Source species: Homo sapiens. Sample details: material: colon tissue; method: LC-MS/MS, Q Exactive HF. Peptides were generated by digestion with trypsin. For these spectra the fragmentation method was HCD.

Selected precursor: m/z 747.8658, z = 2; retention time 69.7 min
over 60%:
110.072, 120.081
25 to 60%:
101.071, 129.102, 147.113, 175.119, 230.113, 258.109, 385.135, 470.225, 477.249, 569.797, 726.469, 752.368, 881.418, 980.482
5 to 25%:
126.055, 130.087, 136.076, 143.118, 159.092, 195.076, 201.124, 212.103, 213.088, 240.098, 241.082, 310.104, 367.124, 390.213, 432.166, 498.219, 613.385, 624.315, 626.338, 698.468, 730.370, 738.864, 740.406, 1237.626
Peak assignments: [(101.071, "a1+"), (120.081, "F immonium"), (129.102, "y1-H2O+"), (130.087, "y1-NH3+"), (147.113, "y1+"), (159.092, "W immonium"), (230.113, "a2+"), (240.098, "b2-H2O+"), (241.082, "b2-NH3+"), (258.109, "b2+"), (385.135, "b4-NH3+"), (390.213, "y3+"), (477.249, "y4+"), (498.219, "b5-NH3+"), (624.315, "y5+"), (738.864, "p-H2O++"), (752.368, "y7+"), (881.418, "y8+"), (980.482, "y9+"), (1237.626, "y12+")]
ID: QESGIVEGAFSGWK
Estimated probability: 0.99
Lower-ranked matches: nothing close
Modified residues: none
Precursor mass error: +1.3 ppm
Backbone bonds with an ion: 8 of 13
From protein: DNA topoisomerase 2-binding protein 1 (TOPBP1, Q92547)
Protein positions: 1385-1398
Neutral mass: 1493.717 Da